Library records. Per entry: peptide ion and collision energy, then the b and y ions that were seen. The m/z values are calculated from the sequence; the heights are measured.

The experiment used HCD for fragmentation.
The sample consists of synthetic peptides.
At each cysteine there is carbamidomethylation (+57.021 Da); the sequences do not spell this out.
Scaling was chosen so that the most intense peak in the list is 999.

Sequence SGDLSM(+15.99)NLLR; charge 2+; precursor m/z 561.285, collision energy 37
145.061;342 = b2 | 175.119;275 = y1 | 260.088;999 = b3 | 288.203;182 = y2 | 331.686;12 = y5^2
373.172;26 = b4 | 401.287;94 = y3 | 431.744;12 = y7^2 | 460.204;13 = b5 | 515.330;258 = y4
662.365;167 = y5 | 749.397;537 = y6 | 862.482;90 = y7 | 977.508;33 = y8 | 1034.530;10 = y9

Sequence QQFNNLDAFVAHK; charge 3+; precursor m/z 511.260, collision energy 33
147.113;585 = y1 | 227.642;36 = y4^2 | 257.124;189 = b2 | 284.172;585 = y2 | 301.176;78 = y5^2
336.695;136 = y6^2 | 355.209;600 = y3 | 394.208;72 = y7^2 | 404.193;103 = b3 | 450.751;61 = y8^2
454.277;759 = y4 | 507.772;81 = y9^2 | 518.236;204 = b4 | 564.793;72 = y10^2 | 601.346;550 = y5
632.279;455 = b5 | 638.328;49 = y11^2 | 672.383;649 = y6 | 787.410;999 = y7 | 860.390;36 = b7
900.494;264 = y8 | 1014.537;85 = y9

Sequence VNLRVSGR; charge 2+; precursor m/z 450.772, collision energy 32
175.119;493 = y1 | 214.119;812 = b2 | 232.140;121 = y2 | 287.675;85 = y5^2 | 319.172;443 = y3
327.203;82 = b3 | 344.217;374 = y6^2 | 401.238;220 = y7^2 | 418.241;999 = y4 | 483.304;254 = b4
574.342;27 = y5 | 582.372;50 = b5 | 669.404;98 = b6 | 687.426;52 = y6 | 726.426;351 = b7
801.469;27 = y7

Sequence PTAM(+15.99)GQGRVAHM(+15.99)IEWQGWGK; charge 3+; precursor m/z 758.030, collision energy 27
147.113;246 = y1 | 199.108;245 = b2 | 204.134;493 = y2 | 390.214;121 = y3 | 447.235;184 = y4
561.777;429 = b11^2 | 635.295;211 = b12^2 | 644.301;155 = y10^2 | 659.282;500 = b7 | 691.837;179 = b13^2
729.353;236 = y12^2 | 756.358;503 = b14^2 | 761.373;220 = y6 | 890.416;381 = y7 | 913.427;509 = b16^2
928.455;779 = y16^2 | 941.938;566 = b17^2 | 1001.972;603 = y17^2 | 1003.500;657 = y8 | 1037.491;999 = y18^2
1063.488;197 = b19^2 | 1088.015;706 = y19^2

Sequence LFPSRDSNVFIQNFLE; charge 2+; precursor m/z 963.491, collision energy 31
148.060;128 = y1 | 261.145;251 = y2 | 261.160;423 = b2 | 408.213;112 = y3 | 508.762;314 = b9^2
522.256;105 = y4 | 582.296;210 = b10^2 | 601.346;47 = b5 | 638.838;108 = b11^2 | 650.314;294 = y5
702.867;98 = b12^2 | 716.373;106 = b6 | 759.889;190 = b13^2 | 763.398;77 = y6 | 803.405;55 = b7
833.415;309 = y14^2 | 833.423;309 = b14^2 | 917.448;307 = b8 | 1016.516;999 = b9 | 1163.584;857 = b10
1276.668;787 = b11 | 1404.727;347 = b12 | 1518.770;216 = b13 | 1665.823;257 = y14 | 1665.838;257 = b14

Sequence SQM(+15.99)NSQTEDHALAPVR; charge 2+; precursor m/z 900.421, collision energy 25
175.119;89 = y1 | 216.098;76 = b2 | 371.240;999 = y3 | 442.277;583 = y4 | 477.176;74 = b4
555.361;237 = y5 | 626.398;173 = y6 | 763.457;279 = y7 | 792.875;344 = y14^2 | 878.484;101 = y8
1007.527;87 = y9 | 1108.575;228 = y10 | 1236.633;132 = y11 | 1245.480;210 = b11 | 1323.665;104 = y12
1358.564;285 = b12 | 1429.601;601 = b13 | 1437.708;150 = y13 | 1625.722;74 = b15

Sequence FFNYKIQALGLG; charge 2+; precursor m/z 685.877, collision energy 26
189.123;410 = y2 | 246.145;290 = y3 | 295.144;374 = b2 | 359.229;137 = y4 | 409.187;248 = b3
430.266;73 = y5 | 471.248;76 = b7^2 | 506.766;177 = b8^2 | 558.325;58 = y6 | 563.308;81 = b9^2
572.250;129 = b4 | 591.819;346 = b10^2 | 648.361;53 = b11^2 | 671.409;32 = y7 | 700.345;65 = b5
799.504;202 = y8 | 813.429;159 = b6 | 941.488;249 = b7 | 962.567;190 = y9 | 1012.525;477 = b8
1076.610;495 = y10 | 1125.609;403 = b9 | 1182.631;999 = b10 | 1223.678;41 = y11

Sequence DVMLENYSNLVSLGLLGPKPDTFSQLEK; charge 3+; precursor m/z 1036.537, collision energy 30
147.113;112 = y1 | 215.103;999 = b2 | 276.155;121 = y2 | 346.143;972 = b3 | 389.239;156 = y3
459.227;215 = b4 | 517.298;44 = y4 | 588.270;120 = b5 | 604.330;115 = y5 | 673.851;44 = y12^2
702.313;32 = b6 | 730.393;44 = y13^2 | 751.398;24 = y6 | 786.935;20 = y14^2 | 815.446;126 = y15^2
852.446;156 = y7 | 865.376;71 = b7 | 871.988;60 = y16^2 | 915.504;269 = y17^2 | 965.038;258 = y18^2
967.473;23 = y8 | 1021.580;133 = y19^2 | 1064.526;301 = y9 | 1078.602;125 = y20^2 | 1122.118;348 = y21^2
1192.621;39 = y10 | 1203.649;188 = y22^2 | 1252.641;96 = b23^2 | 1260.671;152 = y23^2 | 1289.674;213 = y11
1325.192;125 = y24^2 | 1346.695;392 = y12 | 1381.734;45 = y25^2 | 1459.779;182 = y13 | 1572.863;43 = y14
1629.885;160 = y15 | 1742.969;44 = y16 | 1830.001;120 = y17 | 1929.069;25 = y18

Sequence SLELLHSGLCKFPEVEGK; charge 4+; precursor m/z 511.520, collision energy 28
147.113;37 = y1 | 201.123;321 = b2 | 204.134;121 = y2 | 329.674;93 = y6^2 | 330.166;61 = b3
333.177;25 = y3 | 347.200;5 = b6^2 | 403.208;67 = y7^2 | 432.245;32 = y4 | 443.250;10 = b4
467.256;16 = y8^2 | 496.582;81 = y13^3 | 534.277;117 = y14^3 | 547.271;37 = y9^2 | 561.288;26 = y5
571.971;178 = y15^3 | 614.985;999 = y16^3 | 632.324;26 = y11^2 | 652.680;98 = y17^3 | 658.341;381 = y6
675.840;117 = y12^2 | 693.366;17 = b12^2 | 744.369;116 = y13^2 | 800.911;84 = y14^2 | 805.409;82 = y7
806.414;44 = b14^2 | 857.453;16 = y15^2 | 933.504;13 = y8

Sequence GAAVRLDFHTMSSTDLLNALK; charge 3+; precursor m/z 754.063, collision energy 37
129.066;65 = b2 | 147.113;284 = y1 | 200.103;146 = b3 | 260.197;128 = y2 | 299.171;151 = b4
331.234;197 = y3 | 445.277;168 = y4 | 455.272;69 = b5 | 484.259;354 = b9^2 | 534.783;333 = b10^2
558.361;78 = y5 | 600.303;55 = b11^2 | 643.819;85 = b12^2 | 671.445;56 = y6 | 683.383;999 = b7
795.372;746 = b15^2 | 830.452;596 = b8 | 851.914;192 = b16^2 | 967.511;190 = b9 | 1061.584;152 = y10
1192.624;149 = y11

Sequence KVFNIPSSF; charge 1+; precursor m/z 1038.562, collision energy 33
253.118;36 = y2 | 375.239;49 = b3 | 437.203;517 = y4 | 489.282;62 = b4 | 550.287;104 = y5
602.366;999 = b5 | 873.483;32 = b8

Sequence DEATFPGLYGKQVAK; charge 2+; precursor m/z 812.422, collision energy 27
147.113;33 = y1 | 218.150;49 = y2 | 245.077;133 = b2 | 316.114;132 = b3 | 317.218;21 = y3
417.162;204 = b4 | 445.277;22 = y4 | 482.285;5 = y9^2 | 530.811;270 = y10^2 | 564.230;54 = b5
573.372;13 = y5 | 604.345;176 = y11^2 | 630.393;65 = y6 | 654.869;64 = y12^2 | 661.283;5 = b6
690.388;126 = y13^2 | 754.909;52 = y14^2 | 793.457;94 = y7 | 831.388;17 = b8 | 906.541;28 = y8
963.562;81 = y9 | 994.452;5 = b9 | 1060.615;999 = y10 | 1207.683;124 = y11 | 1307.627;12 = b12
1308.731;41 = y12 | 1406.695;24 = b13 | 1477.732;13 = b14

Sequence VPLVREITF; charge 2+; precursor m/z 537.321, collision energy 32
166.086;383 = y1 | 197.128;155 = b2 | 267.134;302 = y2 | 310.213;57 = b3 | 347.716;18 = b6^2
404.258;20 = b7^2 | 409.281;13 = b4 | 454.782;27 = b8^2 | 487.787;999 = y8^2 | 565.382;16 = b5
665.362;135 = y5 | 694.425;74 = b6 | 764.430;497 = y6 | 807.509;138 = b7 | 877.514;779 = y7
908.556;100 = b8 | 974.567;632 = y8